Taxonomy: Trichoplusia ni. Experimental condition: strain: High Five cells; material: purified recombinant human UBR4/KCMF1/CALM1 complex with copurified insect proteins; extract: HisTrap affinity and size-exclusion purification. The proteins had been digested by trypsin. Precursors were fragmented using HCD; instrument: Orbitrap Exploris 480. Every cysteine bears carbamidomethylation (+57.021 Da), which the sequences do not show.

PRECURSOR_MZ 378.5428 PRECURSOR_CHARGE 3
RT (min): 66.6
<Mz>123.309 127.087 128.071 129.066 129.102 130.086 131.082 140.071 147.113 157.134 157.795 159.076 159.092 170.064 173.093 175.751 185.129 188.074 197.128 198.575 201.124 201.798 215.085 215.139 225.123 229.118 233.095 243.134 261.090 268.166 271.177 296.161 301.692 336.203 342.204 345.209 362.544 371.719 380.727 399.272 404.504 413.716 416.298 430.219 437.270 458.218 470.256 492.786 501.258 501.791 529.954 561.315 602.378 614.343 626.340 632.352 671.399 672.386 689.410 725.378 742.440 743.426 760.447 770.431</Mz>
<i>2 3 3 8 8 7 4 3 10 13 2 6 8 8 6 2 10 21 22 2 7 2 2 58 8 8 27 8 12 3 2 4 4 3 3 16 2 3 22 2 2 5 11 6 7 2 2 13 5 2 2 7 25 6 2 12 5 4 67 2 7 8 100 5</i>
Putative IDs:
* MEIASWRLK	confident, 99%
Chemical formula: C51H84N14O13S | Monoisotopic mass: 1132.6063 Da | Explained intensity: 75% | Bonds covered: 7 of 8 | Protein: Protein Spindly (LOC113495390, A0A7E5VNI9) | Protein positions: 168-176 | Order not fixed by the main ion series: R7-L8
Assignments: 147.113 (y1 +K); 416.298 (y3 +RL); 602.378 (y4 +W); 301.692 (y4++); 689.410 (y5 +S); 345.209 (y5++); 760.447 (y6 +A); 380.727 (y6++); 437.270 (y7++ +I); 501.791 (y8++ +E); 261.090 (b2 +ME); 129.102 (y1-H2O); 130.086 (y1-NH3); 399.272 (y3-NH3); 671.399 (y5-H2O); 672.386 (y5-NH3); 336.203 (y5-H2O++); 742.440 (y6-H2O); 743.426 (y6-NH3); 371.719 (y6-H2O++); 492.786 (y8-H2O++); 233.095 (a2); 131.082 (int AS-CO); 157.134 (int IA-CO); 159.076 (int AS); 185.129 (int IA); 215.139 (int EI-CO); 225.123 (int EI-H2O); 243.134 (int EI); 430.219 (int SWR); 501.258 (int ASWR); 159.092 (immonium W)